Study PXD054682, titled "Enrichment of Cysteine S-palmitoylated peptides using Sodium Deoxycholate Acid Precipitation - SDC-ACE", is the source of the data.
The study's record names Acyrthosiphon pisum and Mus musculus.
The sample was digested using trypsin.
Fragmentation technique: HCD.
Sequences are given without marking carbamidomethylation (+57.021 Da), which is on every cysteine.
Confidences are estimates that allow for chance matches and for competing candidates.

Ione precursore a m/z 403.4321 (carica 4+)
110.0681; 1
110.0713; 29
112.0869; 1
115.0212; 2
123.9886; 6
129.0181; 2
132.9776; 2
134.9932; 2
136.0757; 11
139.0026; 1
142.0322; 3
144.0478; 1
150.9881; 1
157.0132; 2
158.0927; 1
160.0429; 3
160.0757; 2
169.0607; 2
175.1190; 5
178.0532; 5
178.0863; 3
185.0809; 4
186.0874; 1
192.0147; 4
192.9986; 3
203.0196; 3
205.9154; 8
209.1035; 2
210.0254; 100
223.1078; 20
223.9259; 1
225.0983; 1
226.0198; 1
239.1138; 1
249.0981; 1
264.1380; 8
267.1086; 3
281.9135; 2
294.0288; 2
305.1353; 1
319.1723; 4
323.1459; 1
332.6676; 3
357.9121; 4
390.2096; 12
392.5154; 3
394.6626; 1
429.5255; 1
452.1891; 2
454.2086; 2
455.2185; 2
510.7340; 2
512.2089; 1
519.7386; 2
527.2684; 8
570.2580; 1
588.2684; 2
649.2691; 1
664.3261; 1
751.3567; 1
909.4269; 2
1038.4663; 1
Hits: {"SYGQHESASHHASGR": "firm"}
Error: +0.7 ppm
Intensity explained: 41%
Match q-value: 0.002
Source protein: Hornerin (HRNR, Q86YZ3)
Protein positions: 866-880
Organism: Homo sapiens
Neutral mass: 1609.699 Da
Peptide ends: one end was not made by the enzyme
Residues whose order the peaks leave open: S1-Y2, G3-Q4, S7-A8, S13-G14
Labelled peaks:
110.0681; 1 (?)
110.0713; 29 (Imm-H)
112.0869; 1 (Imm-R-NH3)
115.0212; 2 (?)
123.9886; 6 (?)
129.0181; 2 (?)
132.9776; 2 (?)
134.9932; 2 (?)
136.0757; 11 (Imm-Y)
139.0026; 1 (?)
142.0322; 3 (?)
144.0478; 1 (?)
150.9881; 1 (?)
157.0132; 2 (?)
158.0927; 1 (y1-NH3)
160.0429; 3 (?)
160.0757; 2 (?)
169.0607; 2 (?)
175.1190; 5 (y1)
178.0532; 5 (?)
178.0863; 3 (?)
185.0809; 4 (?)
186.0874; 1 (?)
192.0147; 4 (?)
192.9986; 3 (?)
203.0196; 3 (?)
205.9154; 8 (?)
209.1035; 2 (?)
210.0254; 100 (?)
223.1078; 20 (a2)
223.9259; 1 (?)
225.0983; 1 (?)
226.0198; 1 (?)
239.1138; 1 (?)
249.0981; 1 (?)
264.1380; 8 (y5++)
267.1086; 3 (?)
281.9135; 2 (?)
294.0288; 2 (?)
305.1353; 1 (?)
319.1723; 4 (y3)
323.1459; 1 (int GQH)
332.6676; 3 (y6++)
357.9121; 4 (?)
390.2096; 12 (y4)
392.5154; 3 (y11+++)
394.6626; 1 (?)
429.5255; 1 (?)
452.1891; 2 (int GQHE)
454.2086; 2 (y13+++)
455.2185; 2 (y9++)
510.7340; 2 (y10-H2O++)
512.2089; 1 (?)
519.7386; 2 (y10++)
527.2684; 8 (y5)
570.2580; 1 (?)
588.2684; 2 (y11++)
649.2691; 1 (?)
664.3261; 1 (y6)
751.3567; 1 (y7)
909.4269; 2 (y9)
1038.4663; 1 (y10)